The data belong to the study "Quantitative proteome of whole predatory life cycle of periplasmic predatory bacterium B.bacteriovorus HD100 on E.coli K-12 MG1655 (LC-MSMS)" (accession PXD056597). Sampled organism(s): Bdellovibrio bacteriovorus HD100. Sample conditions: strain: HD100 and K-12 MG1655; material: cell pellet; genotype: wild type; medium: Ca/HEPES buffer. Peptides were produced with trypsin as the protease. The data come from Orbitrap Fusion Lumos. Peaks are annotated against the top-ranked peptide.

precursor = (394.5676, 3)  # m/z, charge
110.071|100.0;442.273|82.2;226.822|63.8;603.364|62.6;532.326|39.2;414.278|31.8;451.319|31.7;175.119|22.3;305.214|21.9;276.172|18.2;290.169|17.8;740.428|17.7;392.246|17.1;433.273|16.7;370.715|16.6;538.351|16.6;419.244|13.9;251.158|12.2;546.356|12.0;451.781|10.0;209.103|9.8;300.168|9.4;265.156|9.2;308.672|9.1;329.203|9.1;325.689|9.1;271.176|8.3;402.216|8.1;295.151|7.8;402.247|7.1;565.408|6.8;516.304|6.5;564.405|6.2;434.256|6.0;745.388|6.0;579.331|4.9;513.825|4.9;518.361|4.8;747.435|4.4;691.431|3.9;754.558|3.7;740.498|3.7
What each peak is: y1 (175.12) | y3 (419.24) | y4 (532.33) | y5 (603.36) | y6 (740.43) | y6++ (370.72) | b1 (442.27) | b2 (579.33) | b2++ (290.17) | b3++ (325.69) | y2-NH3 (271.18) | y3-NH3 (402.22) | a1 (414.28) | int. HA (209.10) | H immonium (110.07) | intact tag (305.21)
Best candidate: (tmtpro)-HHAIMLR
Confidence in the match: very likely
Alternative assignments: (tmtpro)-HHALMLR [long shot]
Modified residues: a TMTpro tag on the N-terminus | Elemental formula: C46[13C]7H89N15[15N]2O11S | Precursor mass error: -1.2 ppm | Matched intensity: 60% | Cleavages seen: 5 of 6 | Protein's organism: Bdellovibrio bacteriovorus | Order not shown by the fragments: M5-L6